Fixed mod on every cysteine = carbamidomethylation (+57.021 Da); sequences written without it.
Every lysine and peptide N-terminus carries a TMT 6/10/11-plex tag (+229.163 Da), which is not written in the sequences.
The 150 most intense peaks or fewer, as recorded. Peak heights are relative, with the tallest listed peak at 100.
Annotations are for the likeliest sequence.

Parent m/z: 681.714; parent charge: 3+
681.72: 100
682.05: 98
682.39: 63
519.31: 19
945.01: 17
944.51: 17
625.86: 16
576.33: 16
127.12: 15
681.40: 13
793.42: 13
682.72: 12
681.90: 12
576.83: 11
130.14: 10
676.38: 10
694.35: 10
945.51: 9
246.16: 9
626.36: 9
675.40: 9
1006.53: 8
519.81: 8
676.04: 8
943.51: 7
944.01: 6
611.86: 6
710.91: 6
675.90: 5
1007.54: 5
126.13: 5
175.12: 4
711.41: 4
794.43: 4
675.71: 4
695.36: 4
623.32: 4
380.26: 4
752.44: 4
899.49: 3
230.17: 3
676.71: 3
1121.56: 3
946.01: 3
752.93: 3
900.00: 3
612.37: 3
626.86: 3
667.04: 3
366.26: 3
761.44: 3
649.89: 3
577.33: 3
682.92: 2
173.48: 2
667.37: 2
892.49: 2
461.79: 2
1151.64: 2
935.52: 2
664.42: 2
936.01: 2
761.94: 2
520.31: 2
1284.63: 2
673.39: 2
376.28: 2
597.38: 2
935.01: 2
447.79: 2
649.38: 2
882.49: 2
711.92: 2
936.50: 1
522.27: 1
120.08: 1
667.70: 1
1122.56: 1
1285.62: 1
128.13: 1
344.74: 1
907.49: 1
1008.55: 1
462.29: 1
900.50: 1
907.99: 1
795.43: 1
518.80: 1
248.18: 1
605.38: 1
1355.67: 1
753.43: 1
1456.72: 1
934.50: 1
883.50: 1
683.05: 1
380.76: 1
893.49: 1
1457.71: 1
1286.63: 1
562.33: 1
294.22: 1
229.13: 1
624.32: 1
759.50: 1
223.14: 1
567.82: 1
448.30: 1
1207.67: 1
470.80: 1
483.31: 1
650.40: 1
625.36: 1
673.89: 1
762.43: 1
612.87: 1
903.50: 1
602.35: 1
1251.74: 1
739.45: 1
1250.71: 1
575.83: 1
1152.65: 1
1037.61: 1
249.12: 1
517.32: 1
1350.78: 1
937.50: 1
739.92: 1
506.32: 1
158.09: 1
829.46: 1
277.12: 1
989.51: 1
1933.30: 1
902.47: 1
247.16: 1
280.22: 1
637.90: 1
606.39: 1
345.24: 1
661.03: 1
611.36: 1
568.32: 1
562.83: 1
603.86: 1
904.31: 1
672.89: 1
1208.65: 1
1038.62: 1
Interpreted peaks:
120.08 → imm(F)
126.13 → reporter ion
127.12 → reporter ion
128.13 → reporter ion
130.14 → reporter ion
158.09 → y1-17
175.12 → y1
229.13 → y2-17
230.17 → whole tag
246.16 → y2
247.16 → y2+i
249.12 → int. TF
277.12 → int. FE
294.22 → b1^2
344.74 → b2^2
345.24 → b2^2+i
380.26 → b3^2
380.76 → b3^2+i
461.79 → b4^2
462.29 → b4^2+i
519.31 → b5^2
519.81 → b5^2+i
520.31 → b5^2+2i
522.27 → y4
567.82 → b6-17^2
568.32 → b6-17^2+i
576.33 → b6^2
576.83 → b6^2+i
577.33 → b6^2+2i
623.32 → y5
624.32 → y5+i
625.86 → b7^2
626.36 → b7^2+i
626.86 → b7^2+2i
675.40 → b8^2
675.71 → prec-18^3
675.90 → b8^2+i
676.04 → prec-17^3
676.38 → prec-17^3+i
676.71 → prec-17^3+2i
681.72 → prec^3
682.05 → prec^3+i
682.39 → prec^3+2i
682.72 → prec^3+3i
694.35 → y6
695.36 → y6+i
710.91 → b9^2
711.41 → b9^2+i
711.92 → b9^2+2i
752.44 → b10-18^2
752.93 → b10-18^2+i
753.43 → b10-18^2+2i
761.44 → b10^2
761.94 → b10^2+i
793.42 → y7
794.43 → y7+i
795.43 → y7+2i
892.49 → y8
893.49 → y8+i
899.49 → b12^2
900.00 → b12^2+i
900.50 → b12^2+2i
935.01 → b13^2
935.52 → b13^2+i
989.51 → y9-17
1006.53 → y9
1007.54 → y9+i
1008.55 → y9+2i
1037.61 → b5
1038.62 → b5+i
1121.56 → y10
1122.56 → y10+i
1151.64 → b6
1152.65 → b6+i
1250.71 → b7
1284.63 → y11
1285.62 → y11+i
1286.63 → y11+2i
1355.67 → y12
1456.72 → y13
1457.71 → y13+i
Proposed peptide: KTAYDNVVATFEAR (0.99)
Molecular formula: C86[13C]8H149N21[15N]2O27 | Bond coverage: 12 of 13 | Source protein: Intraflagellar transport protein 81 (IFT81, Q68RJ5) | Precursor neutral mass: 2042.120 Da | Residues whose order the peaks leave open: F11-E12

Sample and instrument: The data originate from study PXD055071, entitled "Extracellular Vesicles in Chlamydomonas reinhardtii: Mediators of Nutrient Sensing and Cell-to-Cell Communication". Taxon: Chlamydomonas reinhardtii. Experimental condition: material: extracellular vesicles from culture medium. The protease used was trypsin. Mass spectrometer: Orbitrap Fusion. Fragmentation method: HCD.